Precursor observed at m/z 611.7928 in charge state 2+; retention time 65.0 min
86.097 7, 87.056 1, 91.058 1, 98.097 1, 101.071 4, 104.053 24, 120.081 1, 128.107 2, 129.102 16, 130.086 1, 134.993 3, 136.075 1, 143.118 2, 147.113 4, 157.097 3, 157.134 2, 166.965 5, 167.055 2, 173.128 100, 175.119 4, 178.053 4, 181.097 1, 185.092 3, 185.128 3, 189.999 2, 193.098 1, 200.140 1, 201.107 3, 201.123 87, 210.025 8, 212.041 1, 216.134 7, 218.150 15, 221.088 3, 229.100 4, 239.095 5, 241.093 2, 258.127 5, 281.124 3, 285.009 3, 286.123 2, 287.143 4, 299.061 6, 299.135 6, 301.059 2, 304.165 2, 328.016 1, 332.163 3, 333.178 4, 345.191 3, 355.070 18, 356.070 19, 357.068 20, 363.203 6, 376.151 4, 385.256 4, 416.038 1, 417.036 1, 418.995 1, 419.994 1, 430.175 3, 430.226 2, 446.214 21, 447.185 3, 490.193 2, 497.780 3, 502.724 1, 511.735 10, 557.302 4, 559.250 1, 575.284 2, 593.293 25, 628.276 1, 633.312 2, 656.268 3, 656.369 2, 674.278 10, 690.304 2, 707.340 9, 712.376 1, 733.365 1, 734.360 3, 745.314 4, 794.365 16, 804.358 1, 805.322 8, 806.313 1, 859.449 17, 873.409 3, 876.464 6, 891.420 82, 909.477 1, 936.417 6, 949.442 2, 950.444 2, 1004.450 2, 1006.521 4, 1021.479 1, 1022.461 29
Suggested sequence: TVMPSNPYDAK
Confidence: 99%
Mods: none; Calculated monoisotopic mass: 1221.5700 Da; Explained intensity: 67%; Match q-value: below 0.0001; Protein match: 2-oxoisovalerate dehydrogenase subunit beta (bkdA2, Q9I1M1); Protein's organism: Pseudomonas aeruginosa; Precursor neutral mass: 1221.571 Da
Annotation:
y(1) +K	147.113
y(2) +A	218.150
y(3) +D	333.178
y(5) +PY	593.293
y(6) +N	707.340
y(7) +S	794.365
y(8) +P	891.420
y(8)^2+	446.214
y(9) +M	1022.461
y(9)^2+	511.735
b(2) +TV	201.123
b(3) +M	332.163
y(1)-H2O	129.102
y(1)-NH3	130.086
y(2)-H2O	200.140
y(5)-H2O	575.284
y(6)-NH3	690.304
y(8)-H2O	873.409
y(9)-H2O	1004.450
y(9)-H2O^2+	502.724
a(2)	173.128
int PS-CO	157.097
int PS	185.092
int MP-CO	201.107
int MP	229.100
int PSN-H2O	281.124
int PSN	299.135
int PYD	376.151
int MPSN	430.175
int PYDA	447.185
int NPYD	490.193
int PSNPY	559.250
int PSNPYD	674.278
immonium N	87.056
immonium M	104.053
immonium Y	136.075

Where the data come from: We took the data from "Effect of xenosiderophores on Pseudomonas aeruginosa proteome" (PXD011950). The material is from Pseudomonas aeruginosa PAO1. Experimental condition: strain: PAO1; material: cell lysate; medium: iron-starvation medium. Digestion protease: trypsin. Measurements were performed with Q Exactive as the instrument.